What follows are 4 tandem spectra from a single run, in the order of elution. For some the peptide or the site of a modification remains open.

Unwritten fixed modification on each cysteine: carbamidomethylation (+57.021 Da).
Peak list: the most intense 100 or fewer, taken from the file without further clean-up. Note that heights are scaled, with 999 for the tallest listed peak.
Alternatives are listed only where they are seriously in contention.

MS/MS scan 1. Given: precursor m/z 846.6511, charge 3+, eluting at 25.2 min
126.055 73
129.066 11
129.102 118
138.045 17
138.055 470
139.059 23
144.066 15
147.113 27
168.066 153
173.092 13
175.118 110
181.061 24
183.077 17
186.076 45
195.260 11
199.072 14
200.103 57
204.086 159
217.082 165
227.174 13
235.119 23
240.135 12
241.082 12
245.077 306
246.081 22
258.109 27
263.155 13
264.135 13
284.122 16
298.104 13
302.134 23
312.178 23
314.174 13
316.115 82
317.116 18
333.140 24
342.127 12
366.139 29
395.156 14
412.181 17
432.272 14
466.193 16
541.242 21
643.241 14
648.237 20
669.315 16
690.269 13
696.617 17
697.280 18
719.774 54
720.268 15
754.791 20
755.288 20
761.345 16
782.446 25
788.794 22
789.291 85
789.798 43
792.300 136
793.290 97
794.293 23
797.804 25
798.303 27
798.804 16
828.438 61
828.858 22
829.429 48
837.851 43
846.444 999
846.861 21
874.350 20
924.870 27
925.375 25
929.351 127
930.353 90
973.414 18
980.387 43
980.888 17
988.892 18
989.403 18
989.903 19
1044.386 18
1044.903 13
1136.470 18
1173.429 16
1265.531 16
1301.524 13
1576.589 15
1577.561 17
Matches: unidentified

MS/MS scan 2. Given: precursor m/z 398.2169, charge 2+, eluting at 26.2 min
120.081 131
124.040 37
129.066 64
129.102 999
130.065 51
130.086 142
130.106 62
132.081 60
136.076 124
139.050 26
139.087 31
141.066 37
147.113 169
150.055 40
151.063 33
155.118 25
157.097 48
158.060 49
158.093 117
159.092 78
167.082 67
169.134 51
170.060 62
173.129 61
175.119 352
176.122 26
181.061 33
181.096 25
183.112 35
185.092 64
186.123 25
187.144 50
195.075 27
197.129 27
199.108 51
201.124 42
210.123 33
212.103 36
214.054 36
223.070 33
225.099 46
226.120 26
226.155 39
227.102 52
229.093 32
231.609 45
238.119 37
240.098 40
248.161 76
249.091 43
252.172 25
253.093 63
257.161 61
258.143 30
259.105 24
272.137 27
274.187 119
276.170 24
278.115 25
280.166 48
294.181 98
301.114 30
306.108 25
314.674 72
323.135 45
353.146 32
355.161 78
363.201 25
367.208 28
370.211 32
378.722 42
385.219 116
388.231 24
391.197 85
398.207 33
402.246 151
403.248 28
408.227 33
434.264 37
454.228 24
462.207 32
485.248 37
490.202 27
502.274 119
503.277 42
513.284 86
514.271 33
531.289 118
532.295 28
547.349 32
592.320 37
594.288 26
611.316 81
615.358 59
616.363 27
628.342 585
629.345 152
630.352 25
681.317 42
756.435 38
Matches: {"TM(ox)ISVTK": "less likely, 35%"}
Assigned peaks: y(1)-H2O = 129.102, y(1) = 147.113, y(1)-NH3 = 130.086, y(2) = 248.161, b(2)-CH4SO = 185.092, y(1)-H2O iso1 = 130.106, b(2) = 249.091, y(4) = 434.264, y(5) = 547.349

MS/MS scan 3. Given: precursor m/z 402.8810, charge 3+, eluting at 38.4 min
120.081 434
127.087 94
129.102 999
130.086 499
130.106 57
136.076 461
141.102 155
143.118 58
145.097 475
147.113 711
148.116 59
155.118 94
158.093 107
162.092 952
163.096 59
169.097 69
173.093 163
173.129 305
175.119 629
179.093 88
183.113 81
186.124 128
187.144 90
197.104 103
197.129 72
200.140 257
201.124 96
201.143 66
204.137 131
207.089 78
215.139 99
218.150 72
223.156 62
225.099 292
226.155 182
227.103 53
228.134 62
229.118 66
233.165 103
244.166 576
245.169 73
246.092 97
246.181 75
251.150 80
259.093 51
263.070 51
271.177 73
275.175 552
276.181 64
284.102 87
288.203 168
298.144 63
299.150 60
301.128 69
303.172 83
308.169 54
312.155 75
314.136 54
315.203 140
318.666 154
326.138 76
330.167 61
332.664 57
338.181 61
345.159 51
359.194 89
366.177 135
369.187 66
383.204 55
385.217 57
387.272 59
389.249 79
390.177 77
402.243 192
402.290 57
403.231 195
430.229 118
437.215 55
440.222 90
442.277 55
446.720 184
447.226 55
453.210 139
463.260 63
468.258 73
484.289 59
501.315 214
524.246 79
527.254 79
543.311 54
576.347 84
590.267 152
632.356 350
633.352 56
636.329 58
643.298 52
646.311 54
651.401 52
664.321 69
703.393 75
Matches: unknown

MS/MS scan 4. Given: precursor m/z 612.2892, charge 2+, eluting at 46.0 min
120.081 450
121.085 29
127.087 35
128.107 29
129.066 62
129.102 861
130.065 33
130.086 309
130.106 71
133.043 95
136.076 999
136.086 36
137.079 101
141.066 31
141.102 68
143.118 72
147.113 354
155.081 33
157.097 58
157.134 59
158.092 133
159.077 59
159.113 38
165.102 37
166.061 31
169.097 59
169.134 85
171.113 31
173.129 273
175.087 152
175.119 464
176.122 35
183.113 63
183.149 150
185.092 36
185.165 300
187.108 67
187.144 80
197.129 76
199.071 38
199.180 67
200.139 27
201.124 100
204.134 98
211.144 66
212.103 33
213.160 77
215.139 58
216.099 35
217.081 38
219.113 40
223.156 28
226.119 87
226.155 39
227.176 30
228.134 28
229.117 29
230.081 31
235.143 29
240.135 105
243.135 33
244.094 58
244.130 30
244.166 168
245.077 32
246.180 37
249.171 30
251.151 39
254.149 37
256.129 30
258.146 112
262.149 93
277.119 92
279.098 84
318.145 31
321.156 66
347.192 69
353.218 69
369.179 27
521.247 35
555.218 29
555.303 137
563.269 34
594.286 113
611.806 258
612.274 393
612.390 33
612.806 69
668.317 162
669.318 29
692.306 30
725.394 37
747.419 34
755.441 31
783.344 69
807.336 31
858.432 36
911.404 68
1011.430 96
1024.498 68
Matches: {"IVGFDESEAEK": "highly likely, 90%"}
Formula: C53H82N12O21; Calculated monoisotopic mass: 1222.5717 Da; Mass error: -6.5 ppm; Explained intensity: 28%
Assigned peaks: y(1)-H2O = 129.102, F immonium = 120.081, y(1) = 147.113, y(1)-NH3 = 130.086, a(2) = 185.165, y(2)-H2O = 258.146, y(9) = 1011.430, b(2) = 213.160, y(1)-H2O iso1 = 130.106, y(3) = 347.192, y(5) = 563.269, y(7) = 807.336, y(6) = 692.306, F immonium iso1 = 121.085

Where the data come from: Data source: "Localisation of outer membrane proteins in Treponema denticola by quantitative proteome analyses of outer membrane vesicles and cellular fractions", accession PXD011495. Sample species: Treponema denticola ATCC 35405. Label-free proteomics of Treponema denticola outer membrane vesicles and cellular fractions to localise outer membrane proteins and lipoproteins. Whole cell samples are compared with other fractions across replicates. Experimental condition: strain: ATCC 35405. Protein cleavage by trypsin. Fragment spectra were generated by HCD and measured on Q Exactive.